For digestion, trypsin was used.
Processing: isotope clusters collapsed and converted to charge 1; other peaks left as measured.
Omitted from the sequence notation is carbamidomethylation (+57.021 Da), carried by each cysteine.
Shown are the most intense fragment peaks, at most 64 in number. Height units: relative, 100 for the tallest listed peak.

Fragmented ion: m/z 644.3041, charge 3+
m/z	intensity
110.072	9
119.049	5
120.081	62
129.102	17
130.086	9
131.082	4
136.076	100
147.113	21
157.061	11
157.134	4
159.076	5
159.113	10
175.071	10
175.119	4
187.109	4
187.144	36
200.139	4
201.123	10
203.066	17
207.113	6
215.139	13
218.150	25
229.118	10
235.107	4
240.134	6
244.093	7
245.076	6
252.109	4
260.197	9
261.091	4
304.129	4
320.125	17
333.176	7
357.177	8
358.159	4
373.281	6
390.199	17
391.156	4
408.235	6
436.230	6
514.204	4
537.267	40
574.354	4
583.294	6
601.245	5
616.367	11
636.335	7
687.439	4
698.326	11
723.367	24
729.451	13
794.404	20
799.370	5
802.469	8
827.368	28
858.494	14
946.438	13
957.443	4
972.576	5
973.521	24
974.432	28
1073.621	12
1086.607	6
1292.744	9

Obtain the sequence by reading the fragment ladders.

The uncharged mass of the precursor at m/z 644.3041 (3+) is 1929.890 Da.

We read the y series from the C-terminus, starting from water plus a proton (19.018):
y1 147.113: +128.095 = K
y2 218.150: +71.037 = A
y3 333.176: +115.026 = D
y4 390.199: +57.023 = G
y5 537.267: +147.068 = F
y6 636.335: +99.068 = V
y7 723.367: +87.032 = S
y8 794.404: +71.037 = A
From: last y ion; to: whole peptide (MH+); difference: 1136.49 = an unassigned stretch

b ions: N-terminus first, starting mass one proton (1.007):
b? 436.230: +435.223 = an unassigned stretch
b? 583.294: +147.064 = F
b? 698.326: +115.032 = D
b? 827.368: +129.042 = E
b? 974.432: +147.064 = F

The complement of y 794.404 lies 163.07 from b 974.432: Y

Sequence with mass gaps: <gap 435.223>FDEFYASVFGDAK.

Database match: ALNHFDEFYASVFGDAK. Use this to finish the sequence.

435.223: ALNH, 435.223 by calculation
Its calculated mass is 1929.890 Da, and the precursor gives 1929.890.

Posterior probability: 99%
Interpreted peaks: y1+ = 147.113, y2+ = 218.150, y3+ = 333.176, y4+ = 390.199, y5+ = 537.267, y6+ = 636.335, y7+ = 723.367, y8+ = 794.404, b4+ = 436.230, b5+ = 583.294, b6+ = 698.326, b7+ = 827.368, b8+ = 974.432, y1-H2O+ = 129.102, y1-NH3+ = 130.086, y2-H2O+ = 200.139, y2-NH3+ = 201.123, a2+ = 157.134, a4+ = 408.235, a7+ = 799.370, a8+ = 946.438, int AS-CO = 131.082, int AS = 159.076, int SV-CO = 159.113, int SV = 187.109, int YA-CO = 207.113, int YA = 235.107, int GDA = 244.093, int DE = 245.076, int NH = 252.109, int FGD = 320.125, int NHFD = 514.204, H immonium = 110.072, F immonium = 120.081, Y immonium = 136.076